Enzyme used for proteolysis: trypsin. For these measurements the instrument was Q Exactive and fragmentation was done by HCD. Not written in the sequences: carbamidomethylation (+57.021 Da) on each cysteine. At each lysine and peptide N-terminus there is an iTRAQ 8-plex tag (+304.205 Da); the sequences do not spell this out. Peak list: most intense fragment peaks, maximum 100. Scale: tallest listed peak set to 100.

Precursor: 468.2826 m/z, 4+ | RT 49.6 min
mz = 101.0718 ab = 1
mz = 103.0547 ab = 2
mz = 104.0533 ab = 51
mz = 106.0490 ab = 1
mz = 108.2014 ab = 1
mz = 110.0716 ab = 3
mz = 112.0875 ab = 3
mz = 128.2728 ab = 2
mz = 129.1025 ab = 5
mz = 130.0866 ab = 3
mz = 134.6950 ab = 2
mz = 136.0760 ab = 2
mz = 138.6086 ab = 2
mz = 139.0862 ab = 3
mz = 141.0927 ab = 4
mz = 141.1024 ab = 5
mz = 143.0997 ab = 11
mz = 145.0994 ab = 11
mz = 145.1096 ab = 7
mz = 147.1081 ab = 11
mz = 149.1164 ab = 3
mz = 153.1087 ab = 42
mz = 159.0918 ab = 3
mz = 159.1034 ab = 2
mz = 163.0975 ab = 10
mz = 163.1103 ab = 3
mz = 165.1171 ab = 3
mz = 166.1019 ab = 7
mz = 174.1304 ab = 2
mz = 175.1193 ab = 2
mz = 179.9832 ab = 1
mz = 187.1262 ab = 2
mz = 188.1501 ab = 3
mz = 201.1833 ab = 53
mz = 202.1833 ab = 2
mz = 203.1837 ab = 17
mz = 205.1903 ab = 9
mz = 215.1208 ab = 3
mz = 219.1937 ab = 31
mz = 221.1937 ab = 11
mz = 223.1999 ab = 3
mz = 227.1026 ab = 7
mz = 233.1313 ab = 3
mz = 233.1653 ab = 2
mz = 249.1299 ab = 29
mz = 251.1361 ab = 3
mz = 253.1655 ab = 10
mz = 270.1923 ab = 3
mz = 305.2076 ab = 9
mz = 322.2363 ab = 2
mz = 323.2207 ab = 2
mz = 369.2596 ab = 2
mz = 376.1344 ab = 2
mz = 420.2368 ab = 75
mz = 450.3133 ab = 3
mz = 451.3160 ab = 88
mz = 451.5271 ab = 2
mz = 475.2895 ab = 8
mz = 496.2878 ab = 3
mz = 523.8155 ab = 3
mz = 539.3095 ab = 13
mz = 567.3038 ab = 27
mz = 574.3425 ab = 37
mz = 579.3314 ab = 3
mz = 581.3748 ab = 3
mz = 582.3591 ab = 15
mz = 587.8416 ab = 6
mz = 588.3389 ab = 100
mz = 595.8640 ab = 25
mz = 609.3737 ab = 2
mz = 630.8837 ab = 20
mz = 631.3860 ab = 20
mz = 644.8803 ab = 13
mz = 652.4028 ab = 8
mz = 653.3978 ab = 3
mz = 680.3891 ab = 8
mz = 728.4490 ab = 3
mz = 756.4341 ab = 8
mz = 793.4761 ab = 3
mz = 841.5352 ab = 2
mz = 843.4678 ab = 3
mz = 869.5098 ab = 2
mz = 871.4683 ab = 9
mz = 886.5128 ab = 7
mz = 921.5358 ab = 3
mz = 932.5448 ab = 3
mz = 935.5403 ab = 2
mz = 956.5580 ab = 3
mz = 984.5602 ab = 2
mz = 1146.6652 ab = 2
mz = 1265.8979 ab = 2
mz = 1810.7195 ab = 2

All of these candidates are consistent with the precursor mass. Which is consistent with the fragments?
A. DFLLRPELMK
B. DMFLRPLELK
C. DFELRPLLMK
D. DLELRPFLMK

Candidate A, DFLLRPELMK. b and y ions matched to peaks: 13 for A, 2 for B, 7 for C and 5 for D.

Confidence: confident
Peak labels:
| m/z | ion |
|---|---|
| 588.3389 | b7++ |
| 451.3160 | y1 |
| 420.2368 | b1 |
| 104.0533 | imm(M) |
| 567.3038 | b2 |
| 595.8640 | y7++ |
| 582.3591 | y2 |
| 644.8803 | b8++ |
| 539.3095 | a2 |
| 680.3891 | b3 |
| 652.4028 | y8++ |
| 475.2895 | b5++ |
| 227.1026 | internal PE |
| 496.2878 | internal LRPE |
| 932.5448 | b5-NH3 |
| 523.8155 | b6++ |
| 921.5358 | y5 |
| 793.4761 | b4 |
| 112.0875 | imm(R-NH3) |
| 579.3314 | b7-H2O++ |
| 270.1923 | internal LR |